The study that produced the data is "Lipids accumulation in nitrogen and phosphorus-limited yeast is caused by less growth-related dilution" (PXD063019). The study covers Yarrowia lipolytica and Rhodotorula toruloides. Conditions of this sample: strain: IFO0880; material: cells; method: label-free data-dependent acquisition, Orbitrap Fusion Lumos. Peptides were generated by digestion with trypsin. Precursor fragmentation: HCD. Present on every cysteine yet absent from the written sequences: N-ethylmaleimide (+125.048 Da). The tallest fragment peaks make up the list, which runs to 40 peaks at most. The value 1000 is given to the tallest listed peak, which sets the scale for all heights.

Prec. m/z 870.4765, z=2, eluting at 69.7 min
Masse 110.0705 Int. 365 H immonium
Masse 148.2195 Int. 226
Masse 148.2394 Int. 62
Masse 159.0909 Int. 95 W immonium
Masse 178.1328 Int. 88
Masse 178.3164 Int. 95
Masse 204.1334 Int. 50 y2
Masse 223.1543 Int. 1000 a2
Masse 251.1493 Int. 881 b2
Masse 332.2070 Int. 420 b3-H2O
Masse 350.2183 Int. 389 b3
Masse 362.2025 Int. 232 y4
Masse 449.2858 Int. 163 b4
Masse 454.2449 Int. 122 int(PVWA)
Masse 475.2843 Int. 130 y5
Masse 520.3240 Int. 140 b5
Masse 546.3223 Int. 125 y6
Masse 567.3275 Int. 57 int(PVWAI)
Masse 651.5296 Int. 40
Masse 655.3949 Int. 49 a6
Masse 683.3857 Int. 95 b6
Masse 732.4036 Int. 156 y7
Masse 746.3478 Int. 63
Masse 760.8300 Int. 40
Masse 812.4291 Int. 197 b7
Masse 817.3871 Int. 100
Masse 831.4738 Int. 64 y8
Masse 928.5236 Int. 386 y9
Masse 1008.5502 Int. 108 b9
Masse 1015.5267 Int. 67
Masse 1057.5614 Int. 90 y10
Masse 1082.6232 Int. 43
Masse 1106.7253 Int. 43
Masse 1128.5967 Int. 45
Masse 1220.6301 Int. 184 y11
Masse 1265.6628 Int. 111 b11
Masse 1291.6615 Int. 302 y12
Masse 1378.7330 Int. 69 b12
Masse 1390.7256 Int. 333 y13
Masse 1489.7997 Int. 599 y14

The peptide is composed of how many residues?
16 residues.

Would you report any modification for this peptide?
No, none to report.

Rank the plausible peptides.
1. HIVVAYEPVWAIGTGK 99%